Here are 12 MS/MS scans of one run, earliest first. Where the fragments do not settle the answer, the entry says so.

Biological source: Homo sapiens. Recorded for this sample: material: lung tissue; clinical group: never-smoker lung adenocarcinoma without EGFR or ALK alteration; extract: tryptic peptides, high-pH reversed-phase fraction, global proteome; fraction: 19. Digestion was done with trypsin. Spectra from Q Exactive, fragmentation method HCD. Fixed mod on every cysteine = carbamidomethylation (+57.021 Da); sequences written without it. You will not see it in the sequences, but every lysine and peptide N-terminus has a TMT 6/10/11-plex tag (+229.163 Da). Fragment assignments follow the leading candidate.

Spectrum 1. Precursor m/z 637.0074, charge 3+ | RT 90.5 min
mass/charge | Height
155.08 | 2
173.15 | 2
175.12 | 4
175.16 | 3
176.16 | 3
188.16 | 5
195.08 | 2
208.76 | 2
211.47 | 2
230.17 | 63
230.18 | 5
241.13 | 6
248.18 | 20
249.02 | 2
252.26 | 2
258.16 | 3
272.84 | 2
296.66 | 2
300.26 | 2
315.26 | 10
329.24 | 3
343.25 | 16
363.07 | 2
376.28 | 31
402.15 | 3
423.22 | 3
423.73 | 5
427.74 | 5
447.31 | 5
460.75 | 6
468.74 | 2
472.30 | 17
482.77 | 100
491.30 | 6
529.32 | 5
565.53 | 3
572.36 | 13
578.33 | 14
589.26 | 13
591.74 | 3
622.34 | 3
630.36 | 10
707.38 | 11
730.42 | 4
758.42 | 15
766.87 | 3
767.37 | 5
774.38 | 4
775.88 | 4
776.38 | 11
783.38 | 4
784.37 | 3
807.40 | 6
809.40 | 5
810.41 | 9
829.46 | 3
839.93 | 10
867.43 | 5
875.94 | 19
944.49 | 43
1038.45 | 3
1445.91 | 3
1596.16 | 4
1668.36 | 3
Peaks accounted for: 482.77 is y(6)++, 230.17 is intact tag, 944.49 is b(7), 376.28 is y(1), 472.30 is b(2), 343.25 is b(1), 758.42 is b(5), 578.33 is y(3), 707.38 is y(4), 630.36 is b(4), 315.26 is a(1), 491.30 is y(2), 767.37 is b(12)++ isotope, 529.32 is b(3), 423.73 is y(5)-NH3++, 783.38 is y(12)++, 774.38 is y(12)-H2O++, 829.46 is b(6), 766.87 is b(12)++, 258.16 is internal TR
Match: IEGTQADTRESDK picked at isotope +1 (99%)
Calculated mass: 1907.0002 Da
Bond coverage: 11 of 12
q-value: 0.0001
Stretches of unproven order: T8-R9

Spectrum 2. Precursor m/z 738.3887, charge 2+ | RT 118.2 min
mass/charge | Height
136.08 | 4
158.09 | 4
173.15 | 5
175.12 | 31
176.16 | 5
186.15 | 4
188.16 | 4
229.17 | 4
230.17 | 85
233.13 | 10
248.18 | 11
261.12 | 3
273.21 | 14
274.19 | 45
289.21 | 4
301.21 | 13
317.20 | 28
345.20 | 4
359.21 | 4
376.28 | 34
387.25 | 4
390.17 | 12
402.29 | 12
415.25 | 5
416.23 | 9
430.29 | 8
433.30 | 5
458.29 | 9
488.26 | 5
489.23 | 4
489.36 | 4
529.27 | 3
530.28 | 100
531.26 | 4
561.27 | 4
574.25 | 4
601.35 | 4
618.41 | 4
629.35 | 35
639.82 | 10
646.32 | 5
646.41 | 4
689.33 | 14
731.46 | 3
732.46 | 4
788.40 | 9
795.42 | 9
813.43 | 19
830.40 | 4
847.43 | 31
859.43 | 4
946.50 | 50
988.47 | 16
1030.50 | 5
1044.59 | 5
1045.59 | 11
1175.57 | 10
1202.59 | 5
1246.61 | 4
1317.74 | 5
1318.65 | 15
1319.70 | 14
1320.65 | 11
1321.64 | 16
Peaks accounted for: 530.28 is b(3), 230.17 is intact tag, 946.50 is y(8), 274.19 is y(2), 629.35 is b(4), 175.12 is y(1), 847.43 is y(7), 813.43 is b(6), 273.21 is a(1), 301.21 is b(1), 390.17 is internal PYE, 1175.57 is y(10), 233.13 is internal PY-CO, 795.42 is b(6)-H2O, 646.32 is y(5)-NH3, 415.25 is b(2), 1202.59 is b(9), 136.08 is immonium Y, 531.26 is y(9)++, 489.23 is internal PYEV, 387.25 is a(2), 158.09 is y(1)-NH3, 574.25 is internal PSPYE, 830.40 is y(7)-NH3, 261.12 is internal PY
Match: ANDVPSPYEVR (99%)
Calculated mass: 1474.7619 Da
Precursor error: +0.6 ppm
Bond coverage: 7 of 10
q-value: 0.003
Cleavage: one end was not made by the enzyme
Stretches of unproven order: P5-S6, P7-E9

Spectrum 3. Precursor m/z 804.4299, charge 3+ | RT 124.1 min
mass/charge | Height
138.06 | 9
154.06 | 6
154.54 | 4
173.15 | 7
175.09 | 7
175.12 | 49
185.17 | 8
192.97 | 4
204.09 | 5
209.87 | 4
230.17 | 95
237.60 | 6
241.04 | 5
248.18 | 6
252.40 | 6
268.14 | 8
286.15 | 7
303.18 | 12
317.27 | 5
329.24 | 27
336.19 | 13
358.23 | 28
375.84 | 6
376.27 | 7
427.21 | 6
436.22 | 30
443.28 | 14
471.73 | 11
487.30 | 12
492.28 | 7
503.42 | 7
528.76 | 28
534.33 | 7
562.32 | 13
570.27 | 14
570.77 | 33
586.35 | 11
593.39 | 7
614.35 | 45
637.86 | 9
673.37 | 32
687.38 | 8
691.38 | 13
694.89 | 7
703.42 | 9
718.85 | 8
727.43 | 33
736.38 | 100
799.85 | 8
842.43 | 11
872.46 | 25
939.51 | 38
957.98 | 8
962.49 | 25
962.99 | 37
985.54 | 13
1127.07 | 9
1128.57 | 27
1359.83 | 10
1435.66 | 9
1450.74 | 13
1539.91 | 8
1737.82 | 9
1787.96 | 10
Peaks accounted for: 736.38 is y(14)++, 230.17 is intact tag, 175.12 is y(1), 614.35 is b(3), 939.51 is b(6), 962.99 is y(18)++, 727.43 is b(4), 358.23 is b(1), 872.46 is y(8), 962.49 is b(16)++, 985.54 is y(9), 303.18 is y(2), 487.30 is y(4), 842.43 is y(16)++, 586.35 is a(3), 687.38 is y(6), 286.15 is y(2)-NH3
Match: QQQLPDGTGRDLNAAEALQR picked at isotope +1 (99%)
Calculated mass: 2409.2563 Da
Bond coverage: 11 of 19
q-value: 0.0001
Stretches of unproven order: P5-D6, G7-D11, N13-A14, A15-E16, A17-L18

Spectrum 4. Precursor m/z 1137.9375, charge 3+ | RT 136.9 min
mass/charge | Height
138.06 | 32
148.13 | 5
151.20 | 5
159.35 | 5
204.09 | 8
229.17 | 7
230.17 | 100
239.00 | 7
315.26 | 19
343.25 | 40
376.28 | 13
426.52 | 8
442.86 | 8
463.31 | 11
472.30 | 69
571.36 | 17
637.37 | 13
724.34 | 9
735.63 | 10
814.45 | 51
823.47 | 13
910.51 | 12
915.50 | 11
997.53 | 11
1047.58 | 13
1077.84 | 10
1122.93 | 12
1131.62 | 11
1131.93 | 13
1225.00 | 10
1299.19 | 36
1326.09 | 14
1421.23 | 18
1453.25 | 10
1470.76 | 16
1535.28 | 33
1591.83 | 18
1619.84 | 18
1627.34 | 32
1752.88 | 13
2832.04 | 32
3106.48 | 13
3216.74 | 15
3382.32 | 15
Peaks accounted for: 230.17 is intact tag, 472.30 is b(2), 814.45 is b(5), 343.25 is b(1), 1299.19 is y(25)++, 315.26 is a(1), 571.36 is b(3), 1131.93 is parent-NH3+++, 823.47 is y(6), 637.37 is y(4), 376.28 is y(1), 910.51 is y(7), 997.53 is y(8), 1131.62 is parent-H2O+++, 915.50 is b(6), 463.31 is y(2)
Match: IEVQDTSGGTTALRPSASTQALSSSVSSSK picked at isotope +1 (85%) / IEVQDTSGGTTALRPSASTQ(deam)ALSSSVSSSK (5%)
Calculated mass: 3409.7942 Da
Bond coverage: 11 of 29
Stretches of unproven order: Q4-D5, S7-L22, S25-V26

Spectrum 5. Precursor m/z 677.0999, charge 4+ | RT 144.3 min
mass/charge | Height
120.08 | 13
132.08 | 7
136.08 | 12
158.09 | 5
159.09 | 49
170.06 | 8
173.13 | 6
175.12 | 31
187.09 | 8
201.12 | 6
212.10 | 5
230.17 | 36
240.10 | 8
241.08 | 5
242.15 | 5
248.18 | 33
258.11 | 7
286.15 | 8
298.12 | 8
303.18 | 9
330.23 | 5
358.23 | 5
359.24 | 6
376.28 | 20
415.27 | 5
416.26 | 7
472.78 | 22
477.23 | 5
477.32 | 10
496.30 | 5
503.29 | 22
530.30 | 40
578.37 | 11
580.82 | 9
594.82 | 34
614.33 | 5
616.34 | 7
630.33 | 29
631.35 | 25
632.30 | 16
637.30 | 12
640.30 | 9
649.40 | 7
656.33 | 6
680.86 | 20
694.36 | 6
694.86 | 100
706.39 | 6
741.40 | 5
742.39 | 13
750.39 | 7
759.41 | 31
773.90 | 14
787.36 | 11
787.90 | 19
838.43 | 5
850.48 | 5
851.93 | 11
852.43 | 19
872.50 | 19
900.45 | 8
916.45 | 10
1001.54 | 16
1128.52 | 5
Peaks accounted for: 694.86 is b(8)++, 159.09 is immonium W, 530.30 is b(5)++, 230.17 is intact tag, 594.82 is b(6)++, 759.41 is y(6), 175.12 is y(1), 630.33 is b(7)++, 631.35 is y(5), 503.29 is y(4), 472.78 is b(4)++, 872.50 is y(7), 787.90 is b(9)++, 852.43 is b(10)++ isotope, 1001.54 is y(8), 742.39 is y(6)-NH3, 851.93 is b(10)++, 916.45 is b(11)++, 303.18 is y(2), 240.10 is internal QE-H2O, 286.15 is y(2)-NH3, 258.11 is internal QE, 416.26 is y(3), 173.13 is internal SI-CO, 201.12 is internal SI, 358.23 is b(1), 415.27 is b(3)++, 330.23 is a(1), 741.40 is y(6)-H2O, 158.09 is y(1)-NH3, 242.15 is internal LQ, 614.33 is y(5)-NH3
Match: QNKDDEAEWQELQQSIQR picked at isotope +2 (99%)
Calculated mass: 2702.3666 Da
Bond coverage: 16 of 17
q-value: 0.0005
Stretches of unproven order: N2-K3

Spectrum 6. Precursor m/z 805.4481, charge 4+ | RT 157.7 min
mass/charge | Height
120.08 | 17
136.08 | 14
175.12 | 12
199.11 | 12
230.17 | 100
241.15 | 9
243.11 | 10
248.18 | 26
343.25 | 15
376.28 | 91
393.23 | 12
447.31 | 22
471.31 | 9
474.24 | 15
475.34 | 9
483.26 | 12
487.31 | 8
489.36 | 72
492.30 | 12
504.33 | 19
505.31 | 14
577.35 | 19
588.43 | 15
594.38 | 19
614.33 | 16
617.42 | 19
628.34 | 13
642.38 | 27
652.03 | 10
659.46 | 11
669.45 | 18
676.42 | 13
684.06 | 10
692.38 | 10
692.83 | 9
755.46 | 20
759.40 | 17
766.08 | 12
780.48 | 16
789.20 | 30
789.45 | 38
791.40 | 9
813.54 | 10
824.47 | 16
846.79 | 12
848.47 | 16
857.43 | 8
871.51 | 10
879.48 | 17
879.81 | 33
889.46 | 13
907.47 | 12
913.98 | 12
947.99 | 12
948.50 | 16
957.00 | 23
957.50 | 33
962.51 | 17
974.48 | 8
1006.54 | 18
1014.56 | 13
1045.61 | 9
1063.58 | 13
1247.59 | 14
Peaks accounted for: 230.17 is intact tag, 376.28 is y(1), 489.36 is y(2), 957.50 is b(15)++ isotope, 957.00 is b(15)++, 1006.54 is b(16)++, 948.50 is b(15)-H2O++ isotope, 588.43 is y(3), 136.08 is immonium Y, 492.30 is b(2), 393.23 is b(1), 947.99 is b(15)-H2O++, 659.46 is y(4), 813.54 is y(6)-CH4SO
Match: YVMTTTTLERTEGLSVLSQAM(ox)AVIK picked at isotope +2 (90%)
Calculated mass: 3215.7551 Da
Bond coverage: 8 of 24
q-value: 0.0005
Stretches of unproven order: M3-S15, L17-M21

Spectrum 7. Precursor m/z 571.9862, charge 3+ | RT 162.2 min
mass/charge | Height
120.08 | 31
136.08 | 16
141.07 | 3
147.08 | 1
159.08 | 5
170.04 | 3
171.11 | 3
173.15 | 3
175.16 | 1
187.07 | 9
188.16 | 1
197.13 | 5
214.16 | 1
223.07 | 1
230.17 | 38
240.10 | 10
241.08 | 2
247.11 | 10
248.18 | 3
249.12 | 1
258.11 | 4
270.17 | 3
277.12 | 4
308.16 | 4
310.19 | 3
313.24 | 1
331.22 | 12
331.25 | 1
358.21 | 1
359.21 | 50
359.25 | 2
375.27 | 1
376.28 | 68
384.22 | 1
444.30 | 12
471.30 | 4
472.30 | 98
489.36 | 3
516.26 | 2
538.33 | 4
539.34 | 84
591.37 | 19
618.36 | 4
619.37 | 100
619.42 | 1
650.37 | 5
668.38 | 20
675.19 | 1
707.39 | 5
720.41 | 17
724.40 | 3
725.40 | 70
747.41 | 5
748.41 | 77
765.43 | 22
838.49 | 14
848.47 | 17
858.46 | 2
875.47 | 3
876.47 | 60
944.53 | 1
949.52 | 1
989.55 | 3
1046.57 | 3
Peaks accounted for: 619.37 is b(3), 472.30 is b(2), 539.34 is y(2), 748.41 is b(4), 725.40 is y(4), 376.28 is y(1), 876.47 is b(5), 359.21 is b(1), 230.17 is intact tag, 120.08 is immonium F, 668.38 is y(3), 591.37 is a(3), 720.41 is a(4), 848.47 is a(5), 136.08 is immonium Y, 838.49 is y(5), 331.22 is a(1), 444.30 is a(2), 240.10 is internal EQ-H2O, 187.07 is internal GE, 707.39 is y(4)-H2O, 159.08 is internal GE-CO, 650.37 is y(3)-H2O, 277.12 is internal FE, 258.11 is internal EQ, 171.11 is internal LG, 989.55 is b(6), 1046.57 is b(7), 270.17 is y(2)++, 858.46 is b(5)-H2O, 359.25 is y(1)-NH3, 949.52 is y(6)-NH3, 249.12 is internal FE-CO
Match: ELFEQLGEYK (99%)
Calculated mass: 1712.9391 Da
Precursor error: -1.3 ppm
Bond coverage: 9 of 9
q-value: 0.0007
Cleavage: one end was not made by the enzyme
Stretches of unproven order: none

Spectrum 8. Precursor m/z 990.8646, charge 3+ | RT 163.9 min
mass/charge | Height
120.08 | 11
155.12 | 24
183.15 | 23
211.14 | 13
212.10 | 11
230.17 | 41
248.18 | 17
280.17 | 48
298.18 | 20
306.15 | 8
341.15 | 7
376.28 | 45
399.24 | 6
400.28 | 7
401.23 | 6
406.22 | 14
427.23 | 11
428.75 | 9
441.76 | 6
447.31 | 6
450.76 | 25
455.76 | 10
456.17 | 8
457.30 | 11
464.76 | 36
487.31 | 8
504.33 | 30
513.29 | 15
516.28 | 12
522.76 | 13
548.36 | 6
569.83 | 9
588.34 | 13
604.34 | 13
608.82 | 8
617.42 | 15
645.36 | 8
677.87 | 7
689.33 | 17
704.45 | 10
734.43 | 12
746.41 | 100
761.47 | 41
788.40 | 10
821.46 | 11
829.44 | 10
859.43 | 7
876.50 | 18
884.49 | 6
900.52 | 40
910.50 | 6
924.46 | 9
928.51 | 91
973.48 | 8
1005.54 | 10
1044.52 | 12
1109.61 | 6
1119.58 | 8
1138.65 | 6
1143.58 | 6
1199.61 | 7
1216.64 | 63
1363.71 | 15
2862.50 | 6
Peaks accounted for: 1216.64 is y(9), 376.28 is y(1), 230.17 is intact tag, 761.47 is y(5), 504.33 is y(2), 876.50 is y(6), 617.42 is y(3), 1363.71 is y(10), 588.34 is b(4), 120.08 is immonium F, 457.30 is b(3), 1005.54 is y(7), 704.45 is y(4), 1119.58 is y(8), 487.31 is y(2)-NH3, 608.82 is y(9)++, 645.36 is b(5), 306.15 is internal SFA, 456.17 is internal PNED, 341.15 is internal PNE, 400.28 is b(2), 859.43 is b(7)-H2O, 1199.61 is y(9)-NH3
Match: GIGMGMTVP(ox)ISFAVFPNEDGSLQK picked at isotope +1 (45%) / GIGMGM(ox)TVPISFAVFPNEDGSLQK picked at isotope +1 (40%)

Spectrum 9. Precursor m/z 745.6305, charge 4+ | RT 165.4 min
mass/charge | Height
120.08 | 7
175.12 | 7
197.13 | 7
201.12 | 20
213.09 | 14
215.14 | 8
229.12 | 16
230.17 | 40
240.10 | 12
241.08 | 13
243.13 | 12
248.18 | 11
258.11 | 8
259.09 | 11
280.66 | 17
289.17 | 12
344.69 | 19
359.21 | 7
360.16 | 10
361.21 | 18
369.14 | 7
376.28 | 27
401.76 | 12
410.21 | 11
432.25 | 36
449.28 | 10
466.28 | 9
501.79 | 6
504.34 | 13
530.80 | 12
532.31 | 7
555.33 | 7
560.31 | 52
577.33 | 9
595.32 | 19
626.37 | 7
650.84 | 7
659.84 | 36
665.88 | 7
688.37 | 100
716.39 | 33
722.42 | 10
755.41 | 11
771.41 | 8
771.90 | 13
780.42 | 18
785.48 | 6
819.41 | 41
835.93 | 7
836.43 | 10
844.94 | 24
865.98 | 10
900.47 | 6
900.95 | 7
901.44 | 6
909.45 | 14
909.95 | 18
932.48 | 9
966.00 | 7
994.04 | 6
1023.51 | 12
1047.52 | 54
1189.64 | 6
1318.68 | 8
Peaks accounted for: 688.37 is b(4), 1047.52 is b(7), 560.31 is b(3), 819.41 is b(5), 230.17 is intact tag, 432.25 is b(2), 659.84 is y(9)++, 716.39 is y(10)++, 376.28 is y(1), 844.94 is y(12)++, 201.12 is internal LD-CO, 595.32 is y(8)++, 909.95 is y(13)++ isotope, 780.42 is y(11)++, 361.21 is b(1), 229.12 is internal LD, 909.45 is y(13)++, 504.34 is y(2), 241.08 is internal EE-H2O, 771.90 is y(11)-NH3++, 240.10 is internal EQ-H2O, 243.13 is internal LE, 1023.51 is y(15)++, 530.80 is y(7)++, 401.76 is y(5)++, 259.09 is internal EE, 360.16 is internal MLD, 836.43 is y(12)-H2O++ isotope, 932.48 is b(6), 466.28 is y(6)++, 771.41 is y(11)-H2O++, 1318.68 is y(9), 258.11 is internal EQ, 215.14 is internal LE-CO, 900.95 is y(13)-NH3++, 966.00 is y(14)++, 650.84 is y(9)-H2O++, 532.31 is a(3), 835.93 is y(12)-H2O++, 785.48 is y(5)-NH3, 1189.64 is y(8)
Match: MAQQMLDLEEQLEEEEAARQK picked at isotope +2 (99%)
Calculated mass: 2976.4938 Da
Bond coverage: 18 of 20
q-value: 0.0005
Stretches of unproven order: A17-R19

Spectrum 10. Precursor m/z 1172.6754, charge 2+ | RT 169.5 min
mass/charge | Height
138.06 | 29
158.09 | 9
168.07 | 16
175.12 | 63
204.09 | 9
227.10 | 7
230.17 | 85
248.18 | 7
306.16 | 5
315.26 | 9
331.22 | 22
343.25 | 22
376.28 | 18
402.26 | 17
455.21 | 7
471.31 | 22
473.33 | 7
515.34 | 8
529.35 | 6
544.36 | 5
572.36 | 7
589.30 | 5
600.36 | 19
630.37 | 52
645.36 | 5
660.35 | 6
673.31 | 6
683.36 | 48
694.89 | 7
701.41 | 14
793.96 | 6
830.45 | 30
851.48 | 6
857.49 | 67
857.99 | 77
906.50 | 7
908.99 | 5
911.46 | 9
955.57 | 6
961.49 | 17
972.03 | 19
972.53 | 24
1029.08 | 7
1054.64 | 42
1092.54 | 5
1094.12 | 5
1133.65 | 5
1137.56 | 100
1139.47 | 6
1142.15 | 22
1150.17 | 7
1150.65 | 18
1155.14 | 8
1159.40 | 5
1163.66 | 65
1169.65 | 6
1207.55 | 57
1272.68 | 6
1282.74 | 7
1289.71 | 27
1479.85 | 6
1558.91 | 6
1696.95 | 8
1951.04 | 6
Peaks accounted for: 230.17 is intact tag, 857.99 is y(16)++ isotope, 857.49 is y(16)++, 1163.66 is parent-NH3++, 175.12 is y(1), 630.37 is b(4), 1054.64 is y(10), 1289.71 is b(10), 972.53 is b(17)++ isotope, 331.22 is b(1), 972.03 is b(17)++, 402.26 is b(2), 701.41 is b(5), 158.09 is y(1)-NH3, 1696.95 is y(16)-NH3, 515.34 is b(3), 1282.74 is y(12), 906.50 is y(17)-NH3++, 694.89 is b(11)++, 1272.68 is b(10)-NH3, 955.57 is y(9), 529.35 is y(5), 1169.65 is y(11), 793.96 is b(13)++, 645.36 is b(10)++
Match: TALDAFGRIDVVVNNAGILR picked at isotope +1 (99%)
Calculated mass: 2342.3273 Da
Bond coverage: 13 of 19
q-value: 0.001
Stretches of unproven order: F6-R8, A16-G17

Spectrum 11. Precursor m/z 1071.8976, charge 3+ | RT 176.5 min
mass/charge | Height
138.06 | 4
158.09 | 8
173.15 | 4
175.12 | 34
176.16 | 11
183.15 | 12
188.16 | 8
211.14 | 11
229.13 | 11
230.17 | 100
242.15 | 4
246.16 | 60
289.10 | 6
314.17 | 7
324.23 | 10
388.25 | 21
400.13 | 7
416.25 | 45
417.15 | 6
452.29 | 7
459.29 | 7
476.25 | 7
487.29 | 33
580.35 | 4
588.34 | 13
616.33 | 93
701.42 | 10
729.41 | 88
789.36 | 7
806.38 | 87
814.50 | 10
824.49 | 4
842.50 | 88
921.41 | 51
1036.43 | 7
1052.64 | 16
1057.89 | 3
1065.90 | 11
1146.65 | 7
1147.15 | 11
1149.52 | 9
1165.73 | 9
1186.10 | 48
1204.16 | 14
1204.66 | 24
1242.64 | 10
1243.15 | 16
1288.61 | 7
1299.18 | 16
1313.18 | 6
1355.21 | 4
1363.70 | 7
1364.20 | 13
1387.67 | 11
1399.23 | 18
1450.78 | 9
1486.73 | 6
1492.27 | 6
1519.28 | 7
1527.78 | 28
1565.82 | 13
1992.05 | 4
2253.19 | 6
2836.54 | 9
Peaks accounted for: 230.17 is intact tag, 616.33 is b(3), 842.50 is b(5), 729.41 is b(4), 806.38 is y(7), 246.16 is y(2), 921.41 is y(8), 1186.10 is y(20)++, 416.25 is b(1), 175.12 is y(1), 487.29 is b(2), 1204.66 is b(18)++ isotope, 388.25 is a(1), 1399.23 is y(24)++, 1243.15 is y(21)++ isotope, 1052.64 is b(7), 1299.18 is y(22)++, 1204.16 is b(18)++, 1364.20 is y(23)++ isotope, 588.34 is a(3), 183.15 is internal LP-CO, 1387.67 is y(12)-NH3, 229.13 is y(2)-NH3, 1147.15 is b(17)++ isotope, 1065.90 is parent-NH3+++, 211.14 is internal LP, 814.50 is a(5), 701.42 is a(4), 1242.64 is y(21)++, 324.23 is internal LLP, 1165.73 is b(8), 1149.52 is y(10), 158.09 is y(1)-NH3, 789.36 is y(7)-NH3, 1363.70 is y(23)++, 476.25 is y(4), 459.29 is a(2), 1146.65 is b(17)++, 314.17 is internal AEL, 452.29 is internal PLLQ, 1036.43 is y(9), 1288.61 is y(11)-NH3, 289.10 is internal QC, 1486.73 is y(13)-NH3, 417.15 is internal QQC, 824.49 is b(5)-H2O, 580.35 is internal PLLQQ, 242.15 is internal LQ
Match: WAELLPLLQQCQVVRLDDCGLTEAR picked at isotope +1 (99%)
Calculated mass: 3211.6685 Da
Bond coverage: 14 of 24
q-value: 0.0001
Stretches of unproven order: P6-L7, Q9-R15, C19-L21, T22-E23

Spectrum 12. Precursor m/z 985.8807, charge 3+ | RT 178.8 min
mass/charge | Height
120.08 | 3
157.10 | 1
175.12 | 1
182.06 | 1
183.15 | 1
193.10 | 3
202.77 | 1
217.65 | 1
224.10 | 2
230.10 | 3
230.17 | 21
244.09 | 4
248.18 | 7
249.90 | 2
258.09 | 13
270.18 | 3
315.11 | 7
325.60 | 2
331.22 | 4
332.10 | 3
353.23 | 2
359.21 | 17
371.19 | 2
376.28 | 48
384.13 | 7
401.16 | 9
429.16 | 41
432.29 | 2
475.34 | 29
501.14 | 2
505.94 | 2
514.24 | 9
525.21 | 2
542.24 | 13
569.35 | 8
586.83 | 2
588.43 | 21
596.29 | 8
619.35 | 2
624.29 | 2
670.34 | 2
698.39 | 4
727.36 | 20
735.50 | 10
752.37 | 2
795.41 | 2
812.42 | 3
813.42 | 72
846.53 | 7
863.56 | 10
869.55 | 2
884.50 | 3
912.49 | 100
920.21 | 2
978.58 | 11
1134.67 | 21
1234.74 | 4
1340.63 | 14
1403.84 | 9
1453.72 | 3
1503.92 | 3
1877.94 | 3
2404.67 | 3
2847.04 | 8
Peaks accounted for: 912.49 is b(6), 813.42 is b(5), 376.28 is y(1), 429.16 is internal PCGN, 475.34 is y(2), 1134.67 is y(8), 230.17 is intact tag, 588.43 is y(3), 359.21 is b(1), 1340.63 is b(10), 258.09 is internal PC, 542.24 is internal PCGNI, 978.58 is y(6), 735.50 is y(4), 863.56 is y(5), 1403.84 is y(11), 569.35 is b(3), 846.53 is y(5)-NH3, 315.11 is internal PCG, 331.22 is a(1), 698.39 is b(4), 244.09 is internal DQ, 270.18 is internal IVG, 1453.72 is b(11), 230.10 is internal PC-CO, 332.10 is internal CGN, 884.50 is a(6), 120.08 is immonium F, 795.41 is b(5)-H2O, 371.19 is internal VGVD, 157.10 is internal VG
Match: EPIEDVPCGNIVGLVGVDQFLVK (99%)
Calculated mass: 2954.6193 Da
Precursor error: +0.3 ppm
Bond coverage: 15 of 22
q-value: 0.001
Cleavage: one end was not made by the enzyme
Stretches of unproven order: P2-I3, P7-N10, G13-V15, G16-V17